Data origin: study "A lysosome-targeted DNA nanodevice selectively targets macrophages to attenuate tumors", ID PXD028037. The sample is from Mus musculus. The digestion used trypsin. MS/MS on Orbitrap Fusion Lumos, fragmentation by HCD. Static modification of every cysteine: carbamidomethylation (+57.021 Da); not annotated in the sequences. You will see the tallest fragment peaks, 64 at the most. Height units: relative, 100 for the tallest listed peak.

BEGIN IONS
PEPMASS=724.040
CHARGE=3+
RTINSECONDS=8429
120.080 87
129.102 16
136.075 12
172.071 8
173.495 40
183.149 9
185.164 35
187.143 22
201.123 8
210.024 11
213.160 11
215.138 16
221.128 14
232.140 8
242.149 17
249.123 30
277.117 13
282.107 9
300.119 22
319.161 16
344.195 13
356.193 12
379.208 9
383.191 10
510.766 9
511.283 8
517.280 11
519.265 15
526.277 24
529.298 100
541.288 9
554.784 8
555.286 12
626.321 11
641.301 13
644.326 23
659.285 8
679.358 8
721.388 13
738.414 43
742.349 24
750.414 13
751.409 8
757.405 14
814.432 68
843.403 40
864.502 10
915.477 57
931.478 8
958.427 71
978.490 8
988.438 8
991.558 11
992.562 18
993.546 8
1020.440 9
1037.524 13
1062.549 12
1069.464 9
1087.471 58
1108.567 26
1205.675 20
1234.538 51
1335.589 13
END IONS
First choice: NGPLKDIPSDAFTGLDPLGDK
Match probability: 99%
Competing matches: none
Modified residues: none
Formula: C96H152N24O33
Share of listed intensity explained: 44%
Bond coverage: 10 of 20
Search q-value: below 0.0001
Species: Mus musculus
Precursor neutral mass: 2169.098 Da
Assigned peaks: 120.080: imm F | 129.102: y1-H2O | 172.071: b2 | 282.107: internal PSD-H2O | 300.119: internal PSD | 319.161: y3 | 379.208: y7^2 | 383.191: internal GLDP | 511.283: y5-H2O | 519.265: b10^2 | 529.298: y5 | 554.784: b11^2 | 626.321: y6-H2O | 644.326: y6 | 721.388: b7-NH3 | 738.414: b7 | 757.405: y7 | 814.432: y8 | 915.477: y9 | 1037.524: b10 | 1062.549: y10 | 1108.567: b11